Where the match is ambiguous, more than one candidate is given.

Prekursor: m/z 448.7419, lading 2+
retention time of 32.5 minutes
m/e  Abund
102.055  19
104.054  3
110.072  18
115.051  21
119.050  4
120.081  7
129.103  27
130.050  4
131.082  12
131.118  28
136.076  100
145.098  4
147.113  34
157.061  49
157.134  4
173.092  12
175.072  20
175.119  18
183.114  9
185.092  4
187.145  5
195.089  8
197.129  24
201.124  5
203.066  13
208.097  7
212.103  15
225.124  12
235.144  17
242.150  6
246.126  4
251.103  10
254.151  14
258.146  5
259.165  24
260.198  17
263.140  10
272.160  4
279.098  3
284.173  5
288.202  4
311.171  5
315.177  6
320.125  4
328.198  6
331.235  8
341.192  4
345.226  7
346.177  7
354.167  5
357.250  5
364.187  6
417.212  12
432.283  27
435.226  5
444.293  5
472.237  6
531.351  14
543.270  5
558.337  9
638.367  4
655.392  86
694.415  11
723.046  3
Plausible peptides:
* SDYVTAIK, high
Modified residues: none | Calculated monoisotopic mass: 895.4651 Da | Error: +4.6 ppm | Bond coverage: 6 of 7 | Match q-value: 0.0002 | Protein match: SSD domain-containing protein (HMPREF9195_01202, A0AA87NQB9) | Location: 76-83 | Observed mass: 895.469 Da | Order not fixed by the main ion series: S1-D2
Fragment ions:
136.076 immonium Y
147.113 y1
432.283 y4
129.103 y1-H2O
175.072 a2
260.198 y2
531.351 y5
254.151 int VTA-H2O
203.066 b2
694.415 y6
331.235 y3
346.177 int YVT-H2O
364.187 int YVT
435.226 int YVTA
272.160 int VTA

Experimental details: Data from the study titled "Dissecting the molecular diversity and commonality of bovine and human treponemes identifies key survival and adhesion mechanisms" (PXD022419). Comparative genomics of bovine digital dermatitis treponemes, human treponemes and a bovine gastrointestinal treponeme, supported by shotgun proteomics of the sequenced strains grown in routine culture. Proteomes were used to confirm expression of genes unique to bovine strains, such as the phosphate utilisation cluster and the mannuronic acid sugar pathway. Sample conditions: organism: Treponema sp. T19; material: cell pellet. Cleaved with trypsin. Instrument used: Q Exactive.